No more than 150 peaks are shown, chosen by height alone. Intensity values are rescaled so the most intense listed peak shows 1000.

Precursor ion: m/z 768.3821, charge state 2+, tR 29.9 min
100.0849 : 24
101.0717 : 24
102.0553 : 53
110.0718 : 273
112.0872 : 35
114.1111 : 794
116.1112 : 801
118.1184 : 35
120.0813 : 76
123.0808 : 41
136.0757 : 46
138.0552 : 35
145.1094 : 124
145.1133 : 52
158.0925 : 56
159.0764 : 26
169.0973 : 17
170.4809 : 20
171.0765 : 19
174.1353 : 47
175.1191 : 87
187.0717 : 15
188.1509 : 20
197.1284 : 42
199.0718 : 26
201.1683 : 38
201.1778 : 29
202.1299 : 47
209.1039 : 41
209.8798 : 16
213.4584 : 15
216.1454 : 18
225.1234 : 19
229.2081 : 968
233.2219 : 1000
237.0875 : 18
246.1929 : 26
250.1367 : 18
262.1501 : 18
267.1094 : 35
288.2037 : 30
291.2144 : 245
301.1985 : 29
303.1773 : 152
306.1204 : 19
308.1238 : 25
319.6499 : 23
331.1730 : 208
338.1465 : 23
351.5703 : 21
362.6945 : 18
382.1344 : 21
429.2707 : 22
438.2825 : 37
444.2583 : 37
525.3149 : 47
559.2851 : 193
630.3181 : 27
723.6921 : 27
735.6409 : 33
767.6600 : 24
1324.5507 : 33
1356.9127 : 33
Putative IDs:
  (itraq4)-GEIDAHEDSFK(itraq4) (confidence 0.99)
Modifications: an iTRAQ 4-plex tag on the N-terminus and an iTRAQ 4-plex tag on K11
Theoretical neutral mass: 1534.7507 Da
Error: -0.7 ppm
Share of listed intensity explained: 50%
Bonds covered: 8 of 10
From protein: Spectrin alpha chain, non-erythrocytic 1 (Sptan1, P16546)
Protein positions: 408-418
Species: Mus musculus
Measured neutral mass: 1534.750 Da
Annotated peaks:
y1	291.21
y2	438.28
y3	525.31
b1	202.13
b2	331.17
b3	444.26
b4	559.29
b5	630.32
a1	174.14
a2	303.18
int AHE	338.15
int HED	382.13
imm. E	102.06
imm. H	110.07
imm. F	120.08
whole tag	145.11
reporter	114.11
reporter	116.11

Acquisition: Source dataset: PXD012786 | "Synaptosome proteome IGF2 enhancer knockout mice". Species: Mus musculus. The sample: strain: 129S1 background; material: striatal synaptosomes; itraq channels: wild type and Igf2 enhancer knockout striatum pools. The proteins were cleaved with trypsin. Instrument for these spectra: Q Exactive.